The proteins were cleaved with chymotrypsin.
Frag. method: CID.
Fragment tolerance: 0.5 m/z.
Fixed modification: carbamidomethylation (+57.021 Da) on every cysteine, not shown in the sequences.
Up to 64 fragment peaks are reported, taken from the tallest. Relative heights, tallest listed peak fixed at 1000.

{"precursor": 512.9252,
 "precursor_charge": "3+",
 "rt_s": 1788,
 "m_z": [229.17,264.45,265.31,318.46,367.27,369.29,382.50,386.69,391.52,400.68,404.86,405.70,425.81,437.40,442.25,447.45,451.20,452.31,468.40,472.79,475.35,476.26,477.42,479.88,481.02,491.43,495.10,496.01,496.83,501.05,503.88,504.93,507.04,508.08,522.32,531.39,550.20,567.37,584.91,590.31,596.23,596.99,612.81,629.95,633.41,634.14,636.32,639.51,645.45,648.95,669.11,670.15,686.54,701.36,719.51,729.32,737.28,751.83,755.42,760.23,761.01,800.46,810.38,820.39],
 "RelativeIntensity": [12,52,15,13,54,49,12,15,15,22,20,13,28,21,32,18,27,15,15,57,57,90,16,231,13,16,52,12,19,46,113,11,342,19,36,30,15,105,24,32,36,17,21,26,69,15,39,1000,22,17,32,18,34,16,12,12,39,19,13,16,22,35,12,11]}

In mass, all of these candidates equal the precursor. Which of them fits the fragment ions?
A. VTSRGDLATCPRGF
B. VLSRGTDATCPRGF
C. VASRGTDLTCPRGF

A - VTSRGDLATCPRGF.

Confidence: 0.99
Annotated peaks:
m/z 369.29: y6++
m/z 400.68: b8++
m/z 451.20: b9++
m/z 476.26: y4
m/z 477.42: y4 13C
m/z 479.88: y13+++
m/z 507.04: precursor-H2O+++
m/z 531.39: b10++
m/z 636.32: y5
m/z 686.54: b13++
m/z 737.28: y6
m/z 800.46: b8